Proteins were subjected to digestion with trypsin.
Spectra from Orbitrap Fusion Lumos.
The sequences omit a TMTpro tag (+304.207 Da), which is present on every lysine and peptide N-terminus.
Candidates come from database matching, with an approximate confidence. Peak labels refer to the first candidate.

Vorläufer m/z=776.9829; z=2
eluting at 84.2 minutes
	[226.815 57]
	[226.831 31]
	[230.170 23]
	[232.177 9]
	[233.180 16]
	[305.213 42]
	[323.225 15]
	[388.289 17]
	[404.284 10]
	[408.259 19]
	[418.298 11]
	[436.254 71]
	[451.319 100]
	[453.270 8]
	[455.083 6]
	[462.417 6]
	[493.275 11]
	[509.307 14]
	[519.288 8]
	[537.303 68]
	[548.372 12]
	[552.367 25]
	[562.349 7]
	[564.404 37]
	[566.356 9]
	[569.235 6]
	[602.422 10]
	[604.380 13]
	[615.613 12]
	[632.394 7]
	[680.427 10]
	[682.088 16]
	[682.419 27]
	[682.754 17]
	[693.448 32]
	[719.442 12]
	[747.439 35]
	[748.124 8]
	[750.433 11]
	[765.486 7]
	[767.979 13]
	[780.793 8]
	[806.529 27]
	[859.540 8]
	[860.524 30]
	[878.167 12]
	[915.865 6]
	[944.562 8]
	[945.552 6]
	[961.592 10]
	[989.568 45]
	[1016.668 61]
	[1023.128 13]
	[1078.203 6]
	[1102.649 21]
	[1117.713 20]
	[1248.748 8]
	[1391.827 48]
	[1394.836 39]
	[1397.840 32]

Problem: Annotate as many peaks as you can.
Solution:
451.319  y1
564.404  y2
693.448  y3
806.529  y4
1016.668  y6
1117.713  y7
436.254  b1
537.303  b2
747.439  b4
860.524  b5
989.568  b6
1102.649  b7
519.288  b2-H2O
408.259  a1
509.307  a2
719.442  a4
767.979  parent-H2O++
453.270  internal-PLLE
566.356  internal-PLLEL
305.213  intact tag

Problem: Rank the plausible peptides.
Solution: MTPLLELK [almost certain, 99%]

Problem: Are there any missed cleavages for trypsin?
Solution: Zero missed sites.